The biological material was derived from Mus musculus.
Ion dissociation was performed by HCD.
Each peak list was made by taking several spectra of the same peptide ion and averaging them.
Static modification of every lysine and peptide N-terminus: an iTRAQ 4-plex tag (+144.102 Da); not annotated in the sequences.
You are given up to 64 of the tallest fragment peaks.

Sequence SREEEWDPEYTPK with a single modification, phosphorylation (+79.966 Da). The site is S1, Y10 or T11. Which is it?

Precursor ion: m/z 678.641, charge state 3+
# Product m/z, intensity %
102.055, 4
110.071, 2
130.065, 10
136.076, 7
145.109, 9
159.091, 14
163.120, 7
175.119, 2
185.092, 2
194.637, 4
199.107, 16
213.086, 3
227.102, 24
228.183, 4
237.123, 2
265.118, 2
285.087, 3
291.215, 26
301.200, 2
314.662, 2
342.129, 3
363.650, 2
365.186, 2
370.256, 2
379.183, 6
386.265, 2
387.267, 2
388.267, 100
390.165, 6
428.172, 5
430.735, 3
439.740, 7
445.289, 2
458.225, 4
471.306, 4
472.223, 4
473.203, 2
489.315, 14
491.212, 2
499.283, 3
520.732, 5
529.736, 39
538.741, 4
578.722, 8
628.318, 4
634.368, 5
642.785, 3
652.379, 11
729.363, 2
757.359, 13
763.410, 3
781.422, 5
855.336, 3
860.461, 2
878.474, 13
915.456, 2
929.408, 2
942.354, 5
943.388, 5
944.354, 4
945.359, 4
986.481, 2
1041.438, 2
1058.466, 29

Placement on S1 fits b7++ at 578.722, y4 at 652.379 and y6 at 878.474; placement on Y10 does not. The signal assigned to y3 at 489.315, y4 at 652.379 and y6 at 878.474 is compatible with S1 and not with T11. The modified residue is S1: S(ph)REEEWDPEYTPK.

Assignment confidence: 99%
Assignments:
* 102.055 = imm. E
* 136.076 = imm. Y
* 145.109 = cleaved tag
* 159.091 = imm. W
* 185.092 = int DP-CO
* 194.637 = y2++
* 199.107 = int TP
* 213.086 = int DP
* 227.102 = int PE
* 237.123 = int YT-CO
* 265.118 = int YT
* 291.215 = y1
* 314.662 = b4-H3PO4++
* 342.129 = int DPE
* 363.650 = b4++
* 370.256 = y2-H2O
* 379.183 = b5-H3PO4++
* 388.267 = y2
* 390.165 = int PEY
* 428.172 = b5++
* 430.735 = y6-H2O++
* 439.740 = y6++
* 471.306 = y3-H2O
* 472.223 = b6-H3PO4++
* 489.315 = y3
* 491.212 = int PEYT
* 529.736 = b7-H3PO4++
* 578.722 = b7++
* 628.318 = b4-H3PO4
* 634.368 = y4-H2O
* 642.785 = b9-H3PO4++
* 652.379 = y4
* 757.359 = b5-H3PO4
* 763.410 = y5-H2O
* 781.422 = y5
* 855.336 = b5
* 860.461 = y6-H2O
* 878.474 = y6
* 1058.466 = b7-H3PO4